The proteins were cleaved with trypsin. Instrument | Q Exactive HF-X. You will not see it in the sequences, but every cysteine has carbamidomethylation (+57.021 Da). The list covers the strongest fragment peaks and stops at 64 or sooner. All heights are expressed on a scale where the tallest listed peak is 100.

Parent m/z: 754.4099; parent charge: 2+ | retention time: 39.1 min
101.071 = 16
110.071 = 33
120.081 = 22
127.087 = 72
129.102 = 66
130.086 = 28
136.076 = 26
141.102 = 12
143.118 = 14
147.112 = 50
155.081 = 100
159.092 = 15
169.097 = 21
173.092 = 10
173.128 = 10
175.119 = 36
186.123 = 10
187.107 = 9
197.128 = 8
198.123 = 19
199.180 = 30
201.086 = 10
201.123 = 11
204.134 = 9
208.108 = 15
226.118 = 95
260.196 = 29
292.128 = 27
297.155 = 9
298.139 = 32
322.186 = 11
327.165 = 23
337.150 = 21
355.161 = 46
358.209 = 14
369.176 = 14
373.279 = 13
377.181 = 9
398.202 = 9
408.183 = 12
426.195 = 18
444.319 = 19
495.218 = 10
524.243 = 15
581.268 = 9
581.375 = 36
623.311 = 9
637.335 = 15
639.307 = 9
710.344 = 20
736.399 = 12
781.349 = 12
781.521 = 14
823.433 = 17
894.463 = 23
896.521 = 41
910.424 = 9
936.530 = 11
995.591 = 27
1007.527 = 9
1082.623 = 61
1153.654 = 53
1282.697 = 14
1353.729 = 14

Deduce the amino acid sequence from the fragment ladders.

From precursor m/z 754.4099 and charge 2+, the neutral mass comes to 1506.805 Da.

The y series is read from the C-terminus and starts from water plus a proton (19.018):
y1 147.112: +128.094 = K
y2 260.196: +113.084 = L/I
y3 373.279: +113.083 = L/I
y4 444.319: +71.040 = A
y5 581.375: +137.056 = H
y? 896.521: +315.146 = an open gap
y? 995.591: +99.070 = V
y? 1082.623: +87.032 = S
y? 1153.654: +71.031 = A
y? 1282.697: +129.043 = E
y? 1353.729: +71.032 = A
Step from the final y ion to the whole peptide (MH+): 154.08 = possibly G + P (order not shown)

b series, read from the N-terminus, starting from a proton (1.007):
b2 155.081: +154.074 = possibly G + P (order not shown)
b3 226.118: +71.037 = A
b4 355.161: +129.043 = E
b5 426.195: +71.034 = A

Combined: [154.074]AEASV[315.146]HALLK. These steps give only the mass of each gap. L is written for L/I.

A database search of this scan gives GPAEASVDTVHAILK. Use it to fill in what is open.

- GP: calculated 154.074, observed 154.074
- DTV: calculated 315.143, observed 315.146
Calculated mass 1506.804 Da; observed 1506.805 Da.

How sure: near certain, 99%
Marked peaks:
| m/z | ion |
|---|---|
| 147.11 | y1 |
| 260.20 | y2 |
| 373.28 | y3 |
| 444.32 | y4 |
| 581.38 | y5 |
| 896.52 | y8 |
| 995.59 | y9 |
| 1082.62 | y10 |
| 1153.65 | y11 |
| 1282.70 | y12 |
| 1353.73 | y13 |
| 155.08 | b2 |
| 226.12 | b3 |
| 355.16 | b4 |
| 426.20 | b5 |
| 129.10 | y1-18 |
| 130.09 | y1-17 |
| 208.11 | b3-18 |
| 337.15 | b4-18 |
| 408.18 | b5-18 |
| 495.22 | b6-18 |
| 127.09 | a2 |
| 198.12 | a3 |
| 327.17 | a4 |
| 398.20 | a5 |
| 141.10 | int PA-28 |
| 169.10 | int PA |
| 173.09 | int AE-28 |
| 173.13 | int TV-28 |
| 187.11 | int SV |
| 201.09 | int AE |
| 201.12 | int TV |
| 298.14 | int PAE |
| 322.19 | int HAI |
| 369.18 | int PAEA |
| 110.07 | imm. H |